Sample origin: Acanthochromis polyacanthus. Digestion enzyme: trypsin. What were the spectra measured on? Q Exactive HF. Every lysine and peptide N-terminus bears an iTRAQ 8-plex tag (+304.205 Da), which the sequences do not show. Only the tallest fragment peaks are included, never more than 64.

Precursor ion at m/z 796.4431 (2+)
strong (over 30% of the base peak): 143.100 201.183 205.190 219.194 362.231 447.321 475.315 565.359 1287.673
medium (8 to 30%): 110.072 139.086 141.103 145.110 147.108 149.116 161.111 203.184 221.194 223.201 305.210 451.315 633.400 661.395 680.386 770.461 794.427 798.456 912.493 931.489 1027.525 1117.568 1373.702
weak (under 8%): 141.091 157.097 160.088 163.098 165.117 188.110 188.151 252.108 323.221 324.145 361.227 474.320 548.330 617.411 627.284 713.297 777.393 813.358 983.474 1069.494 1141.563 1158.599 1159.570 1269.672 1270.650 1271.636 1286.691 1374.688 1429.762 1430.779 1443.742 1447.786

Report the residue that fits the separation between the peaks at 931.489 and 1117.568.
With a residue mass of 186.079, tryptophan (W) matches the gap of 186.079.

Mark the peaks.
- imm. H, 110.07
- intact tag, 305.21
- b_1, 362.23
- a_2, 447.32
- y_1, 451.32
- b_2, 475.32
- y_2-NH3, 548.33
- y_2, 565.36
- a_3, 633.40
- b_3, 661.40
- y_3, 680.39
- a_4, 770.46
- y_4-NH3, 777.39
- y_4, 794.43
- b_4, 798.46
- b_5, 912.49
- y_5, 931.49
- b_6, 1027.53
- y_6, 1117.57
- b_7, 1141.56

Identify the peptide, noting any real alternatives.
1. GIWHNDNK 99%

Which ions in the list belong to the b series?
b1, b2, b3, b4, b5, b6 and b7.